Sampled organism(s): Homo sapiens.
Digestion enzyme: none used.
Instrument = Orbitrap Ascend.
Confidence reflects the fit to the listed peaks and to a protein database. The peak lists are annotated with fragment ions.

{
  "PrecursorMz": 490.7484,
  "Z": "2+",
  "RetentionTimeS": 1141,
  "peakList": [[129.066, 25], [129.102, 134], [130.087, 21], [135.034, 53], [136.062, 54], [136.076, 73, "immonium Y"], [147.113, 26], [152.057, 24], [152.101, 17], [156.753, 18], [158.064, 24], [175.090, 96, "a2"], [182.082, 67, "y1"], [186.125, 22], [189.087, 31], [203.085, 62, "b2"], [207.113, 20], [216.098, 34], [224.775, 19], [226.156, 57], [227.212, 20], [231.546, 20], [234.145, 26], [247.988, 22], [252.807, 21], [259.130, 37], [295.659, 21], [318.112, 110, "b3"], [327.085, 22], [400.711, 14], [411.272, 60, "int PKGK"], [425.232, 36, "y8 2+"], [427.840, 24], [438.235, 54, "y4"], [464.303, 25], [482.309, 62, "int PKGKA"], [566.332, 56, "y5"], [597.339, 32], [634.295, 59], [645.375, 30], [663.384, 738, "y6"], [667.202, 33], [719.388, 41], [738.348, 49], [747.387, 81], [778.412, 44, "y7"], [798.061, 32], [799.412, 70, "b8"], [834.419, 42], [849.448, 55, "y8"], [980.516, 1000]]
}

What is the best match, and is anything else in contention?
MADPKGKAY
Posterior probability: 99%

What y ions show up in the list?
y1, y4, y5, y6, y7 and y8.

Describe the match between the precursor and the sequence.
That is an error of +2.6 ppm, since the calculated m/z is 490.7471.

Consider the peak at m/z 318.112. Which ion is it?
You are looking at b3 at m/z 318.112, which corresponds to the first 3 residues (MAD), charge 1+.

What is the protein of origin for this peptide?
Distal membrane-arm assembly complex protein 1 (DMAC1, Q96GE9), residues 105 to 113.